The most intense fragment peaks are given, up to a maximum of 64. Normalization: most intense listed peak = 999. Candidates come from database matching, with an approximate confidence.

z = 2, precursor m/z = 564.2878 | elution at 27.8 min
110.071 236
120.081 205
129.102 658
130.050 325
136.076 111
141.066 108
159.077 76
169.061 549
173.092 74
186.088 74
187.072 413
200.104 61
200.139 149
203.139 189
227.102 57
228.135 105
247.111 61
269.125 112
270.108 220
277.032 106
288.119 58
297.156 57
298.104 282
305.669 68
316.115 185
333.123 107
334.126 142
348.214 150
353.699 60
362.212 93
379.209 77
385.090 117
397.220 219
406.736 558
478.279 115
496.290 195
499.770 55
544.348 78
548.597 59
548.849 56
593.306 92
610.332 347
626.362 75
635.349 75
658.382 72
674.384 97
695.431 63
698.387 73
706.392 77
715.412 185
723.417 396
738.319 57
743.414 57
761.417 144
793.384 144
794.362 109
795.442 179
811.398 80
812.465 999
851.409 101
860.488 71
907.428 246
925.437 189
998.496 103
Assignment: EGEPGNKVNLA
How sure: 99%
Monoisotopic mass: 1126.5619 Da
Error: -0.7 ppm
Matched intensity: 55%
Bonds covered: 7 of 10
From protein: Peroxiredoxin-5, mitochondrial (PRDX5, P30044)
Organism: Homo sapiens
Observed mass: 1126.561 Da
Order not fixed by the main ion series: G5-N6, K7-V8, L10-A11
Assigned peaks:
110.071 236 ?
120.081 205 ?
129.102 658 ?
130.050 325 ?
136.076 111 ?
141.066 108 ?
159.077 76 a2
169.061 549 b2-H2O
173.092 74 ?
186.088 74 ?
187.072 413 b2
200.104 61 ?
200.139 149 internal-NL-CO
203.139 189 y2
227.102 57 internal-EP
228.135 105 internal-NL
247.111 61 ?
269.125 112 internal-PGN
270.108 220 ?
277.032 106 ?
288.119 58 a3
297.156 57 ?
298.104 282 b3-H2O
305.669 68 ?
316.115 185 b3
333.123 107 ?
334.126 142 ?
348.214 150 ?
353.699 60 ?
362.212 93 ?
379.209 77 ?
385.090 117 ?
397.220 219 internal-PGNK
406.736 558 y8++
478.279 115 ?
496.290 195 internal-PGNKV
499.770 55 y10++
544.348 78 y5
548.597 59 ?
548.849 56 ?
593.306 92 ?
610.332 347 internal-PGNKVN
626.362 75 ?
635.349 75 ?
658.382 72 ?
674.384 97 ?
695.431 63 ?
698.387 73 y7-NH3
706.392 77 ?
715.412 185 y7
723.417 396 ?
738.319 57 ?
743.414 57 ?
761.417 144 ?
793.384 144 b8-H2O
794.362 109 b8-NH3
795.442 179 y8-NH3
811.398 80 b8
812.465 999 y8
851.409 101 ?
860.488 71 ?
907.428 246 b9-H2O
925.437 189 b9
998.496 103 ?

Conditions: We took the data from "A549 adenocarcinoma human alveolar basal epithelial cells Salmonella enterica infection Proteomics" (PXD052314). Species in the dataset: Escherichia coli and Homo sapiens. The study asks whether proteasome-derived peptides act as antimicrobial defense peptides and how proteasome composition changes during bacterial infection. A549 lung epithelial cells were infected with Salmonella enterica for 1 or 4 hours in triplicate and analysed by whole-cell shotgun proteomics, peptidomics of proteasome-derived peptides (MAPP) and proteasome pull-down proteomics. Experimental condition: strain: A549; material: cells. No protease digestion was performed before the peptides were measured. Note that the data were acquired on Orbitrap Exploris 480 with HCD fragmentation.